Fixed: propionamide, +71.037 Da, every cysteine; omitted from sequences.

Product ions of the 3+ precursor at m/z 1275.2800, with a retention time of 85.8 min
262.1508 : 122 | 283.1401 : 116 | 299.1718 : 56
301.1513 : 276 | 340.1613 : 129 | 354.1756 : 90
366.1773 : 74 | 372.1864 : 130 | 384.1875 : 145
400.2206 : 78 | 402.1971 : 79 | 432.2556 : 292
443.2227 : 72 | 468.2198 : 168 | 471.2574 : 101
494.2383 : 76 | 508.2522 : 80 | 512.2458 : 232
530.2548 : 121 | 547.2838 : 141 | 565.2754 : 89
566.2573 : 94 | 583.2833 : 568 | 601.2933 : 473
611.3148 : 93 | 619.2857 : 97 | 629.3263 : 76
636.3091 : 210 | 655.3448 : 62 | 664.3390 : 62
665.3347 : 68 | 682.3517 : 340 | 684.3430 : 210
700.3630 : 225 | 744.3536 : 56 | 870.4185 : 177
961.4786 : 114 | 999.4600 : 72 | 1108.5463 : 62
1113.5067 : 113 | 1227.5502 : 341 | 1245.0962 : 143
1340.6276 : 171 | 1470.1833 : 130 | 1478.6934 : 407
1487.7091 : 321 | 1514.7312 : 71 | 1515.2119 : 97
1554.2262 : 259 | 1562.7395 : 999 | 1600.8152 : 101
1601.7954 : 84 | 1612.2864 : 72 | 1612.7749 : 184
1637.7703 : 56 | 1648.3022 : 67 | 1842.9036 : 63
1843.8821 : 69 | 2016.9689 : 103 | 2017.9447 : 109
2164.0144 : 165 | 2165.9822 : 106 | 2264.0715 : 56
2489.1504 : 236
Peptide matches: {"SAAATQAVPAPNQQPEVFCNQIFINNEWHDAVSR": "99%"}
Molecular formula: C167H251N49O53S
Theoretical neutral mass: 3822.8173 Da
Bonds covered: 21 of 33
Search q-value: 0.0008
Species: Homo sapiens
Neutral mass: 3822.818 Da
Order not fixed by the main ion series: S1-A4, P9-A10, P11-Q14, P15-V17, N20-Q21, A31-V32, S33-R34
Annotation:
262.1508 : 122 (y2+) | 283.1401 : 116 (b4-H2O+) | 299.1718 : 56 (internal QAV)
301.1513 : 276 (b4+) | 340.1613 : 129 (internal PNQ) | 354.1756 : 90 (internal QQP)
366.1773 : 74 (?) | 372.1864 : 130 (internal AATQ) | 384.1875 : 145 (b5-H2O+)
400.2206 : 78 (internal TQAV) | 402.1971 : 79 (b5+) | 432.2556 : 292 (y4+)
443.2227 : 72 (?) | 468.2198 : 168 (internal PNQQ) | 471.2574 : 101 (?)
494.2383 : 76 (?) | 508.2522 : 80 (internal PAPNQ) | 512.2458 : 232 (b6-H2O+)
530.2548 : 121 (b6+) | 547.2838 : 141 (y5+) | 565.2754 : 89 (internal PNQQP)
566.2573 : 94 (?) | 583.2833 : 568 (b7-H2O+) | 601.2933 : 473 (b7+)
611.3148 : 93 (?) | 619.2857 : 97 (?) | 629.3263 : 76 (?)
636.3091 : 210 (internal PAPNQQ) | 655.3448 : 62 (?) | 664.3390 : 62 (?)
665.3347 : 68 (?) | 682.3517 : 340 (b8-H2O+) | 684.3430 : 210 (y6+)
700.3630 : 225 (b8+) | 744.3536 : 56 (y12++) | 870.4185 : 177 (y7+)
961.4786 : 114 (?) | 999.4600 : 72 (y8+) | 1108.5463 : 62 (?)
1113.5067 : 113 (y9+) | 1227.5502 : 341 (y10+) | 1245.0962 : 143 (y20++)
1340.6276 : 171 (y11+) | 1470.1833 : 130 (y24-NH3++) | 1478.6934 : 407 (y24++)
1487.7091 : 321 (y12+) | 1514.7312 : 71 (?) | 1515.2119 : 97 (?)
1554.2262 : 259 (y26-NH3++) | 1562.7395 : 999 (y26++) | 1600.8152 : 101 (y13+)
1601.7954 : 84 (?) | 1612.2864 : 72 (y27++) | 1612.7749 : 184 (y27++ isotope)
1637.7703 : 56 (?) | 1648.3022 : 67 (?) | 1842.9036 : 63 (y15+)
1843.8821 : 69 (?) | 2016.9689 : 103 (y16+) | 2017.9447 : 109 (?)
2164.0144 : 165 (y17+) | 2165.9822 : 106 (?) | 2264.0715 : 56 (?)
2489.1504 : 236 (y20+)

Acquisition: The specimen is from Homo sapiens. Sample conditions: material: brain tissue, Brodmann area 39; extract: sarkosyl-insoluble fraction; clinical group: Pick's disease. The digestion used trypsin. Instrument: Q Exactive HF (fragmentation by HCD).